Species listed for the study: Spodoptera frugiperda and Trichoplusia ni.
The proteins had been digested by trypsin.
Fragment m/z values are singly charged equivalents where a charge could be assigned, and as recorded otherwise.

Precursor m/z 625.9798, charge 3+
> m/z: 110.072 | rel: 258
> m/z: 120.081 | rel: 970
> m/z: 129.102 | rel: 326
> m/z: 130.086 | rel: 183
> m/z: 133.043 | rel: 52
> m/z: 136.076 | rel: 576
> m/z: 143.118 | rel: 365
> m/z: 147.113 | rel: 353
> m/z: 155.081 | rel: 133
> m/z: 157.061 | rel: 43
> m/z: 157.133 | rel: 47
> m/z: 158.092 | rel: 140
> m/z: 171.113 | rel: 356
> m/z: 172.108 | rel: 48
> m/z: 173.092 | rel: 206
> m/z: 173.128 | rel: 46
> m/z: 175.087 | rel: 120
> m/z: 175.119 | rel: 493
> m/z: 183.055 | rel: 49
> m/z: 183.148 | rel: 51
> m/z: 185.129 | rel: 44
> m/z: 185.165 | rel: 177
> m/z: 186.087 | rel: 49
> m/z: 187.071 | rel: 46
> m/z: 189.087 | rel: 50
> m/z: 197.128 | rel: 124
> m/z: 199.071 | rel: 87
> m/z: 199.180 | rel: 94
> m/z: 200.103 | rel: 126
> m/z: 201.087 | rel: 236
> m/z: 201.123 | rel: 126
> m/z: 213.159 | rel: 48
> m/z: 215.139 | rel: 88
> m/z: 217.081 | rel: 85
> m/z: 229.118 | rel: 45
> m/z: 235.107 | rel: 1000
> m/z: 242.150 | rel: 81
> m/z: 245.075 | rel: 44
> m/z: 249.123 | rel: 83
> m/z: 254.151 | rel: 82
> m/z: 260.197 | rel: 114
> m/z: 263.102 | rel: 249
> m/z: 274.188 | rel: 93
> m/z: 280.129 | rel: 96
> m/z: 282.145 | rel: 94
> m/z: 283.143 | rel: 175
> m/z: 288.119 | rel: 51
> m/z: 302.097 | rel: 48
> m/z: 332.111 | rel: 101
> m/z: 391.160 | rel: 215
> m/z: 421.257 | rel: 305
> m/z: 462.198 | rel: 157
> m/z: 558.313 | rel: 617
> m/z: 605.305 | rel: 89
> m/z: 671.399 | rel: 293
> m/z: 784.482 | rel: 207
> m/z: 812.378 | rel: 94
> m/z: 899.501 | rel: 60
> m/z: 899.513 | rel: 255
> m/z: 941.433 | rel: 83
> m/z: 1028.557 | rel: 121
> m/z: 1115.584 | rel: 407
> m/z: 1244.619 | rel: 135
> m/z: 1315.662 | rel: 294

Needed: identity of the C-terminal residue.
Arginine, R.

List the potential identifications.
1. DFQAVAESEDLLHFVR 99%

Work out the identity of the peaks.
mz,ion
175.119,y1
274.188,y2
421.257,y3
558.313,y4
671.399,y5
784.482,y6
899.513,y7
1028.557,y8
1115.584,y9
1244.619,y10
1315.662,y11
263.102,b2
391.160,b3
462.198,b4
158.092,y1-NH3
235.107,a2
143.118,int(AV-CO)
171.113,int(AV)
172.108,int(QA-CO)
173.092,int(AE-CO)
189.087,int(ES-CO)
199.071,int(ES-H2O)
200.103,int(QA)
201.087,int(AE)
201.123,int(DL-CO)
217.081,int(ES)
229.118,int(DL)
242.150,int(AVA)
245.075,int(ED)
288.119,int(AES)
332.111,int(SED)
110.072,H immonium
120.081,F immonium

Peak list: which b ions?
b2, b3 and b4.

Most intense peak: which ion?
The peak at m/z 235.107 is assigned to a2, which represents the first 2 residues (DF), charge 1+, minus CO.